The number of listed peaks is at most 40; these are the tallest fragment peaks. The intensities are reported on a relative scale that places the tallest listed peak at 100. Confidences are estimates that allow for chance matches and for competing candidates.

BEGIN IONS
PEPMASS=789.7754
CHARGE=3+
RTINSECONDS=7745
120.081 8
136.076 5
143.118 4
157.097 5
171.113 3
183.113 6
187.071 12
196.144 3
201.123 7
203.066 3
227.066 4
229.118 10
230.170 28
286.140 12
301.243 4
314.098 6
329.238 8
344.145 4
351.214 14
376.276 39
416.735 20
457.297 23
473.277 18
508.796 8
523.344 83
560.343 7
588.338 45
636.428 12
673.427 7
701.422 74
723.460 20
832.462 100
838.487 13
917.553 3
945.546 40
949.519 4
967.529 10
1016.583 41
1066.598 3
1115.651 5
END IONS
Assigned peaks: 376.276 = y1 | 523.344 = y2 | 636.428 = y3 | 723.460 = y4 | 838.487 = y5 | 967.529 = y6 | 1066.598 = y7 | 329.238 = b1 | 457.297 = b2 | 588.338 = b3 | 701.422 = b4 | 832.462 = b5 | 945.546 = b6 | 1016.583 = b7 | 1115.651 = b8 | 949.519 = y6-H2O | 301.243 = a1 | 560.343 = a3 | 673.427 = a4 | 917.553 = a6 | 143.118 = int(AV-CO) | 157.097 = int(VG) | 171.113 = int(AV) | 183.113 = int(SI-H2O) | 187.071 = int(GE) | 201.123 = int(SI) | 203.066 = int(DS) | 229.118 = int(EV) | 286.140 = int(VGE) | 344.145 = int(VED) | 120.081 = F immonium | 230.170 = cleaved tag
Proposed peptides:
- [TMT6plex]-VQMIMLAVGEVEDSIFK[TMT6plex], 0.99
Modified residues: a TMT 6/10/11-plex tag on the N-terminus and a TMT 6/10/11-plex tag on K17 | Formula: C101[13C]8H181N21[15N]2O30S2 | Calculated monoisotopic mass: 2366.2995 Da | Mass error: +2.0 ppm | Intensity explained: 89% | Bond coverage: 15 of 16 | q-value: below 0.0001 | Taxon: Homo sapiens | Measured neutral mass: 2366.304 Da | Residues whose order the peaks leave open: G9-E10

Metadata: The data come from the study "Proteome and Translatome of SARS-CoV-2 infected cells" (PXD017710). The sample was sourced from Homo sapiens. Sample details: run type: fraction series; material: cells; fraction: 6. The protein sample was treated with trypsin for digestion. Spectra were acquired by HCD fragmentation; the instrument was Q Exactive HF.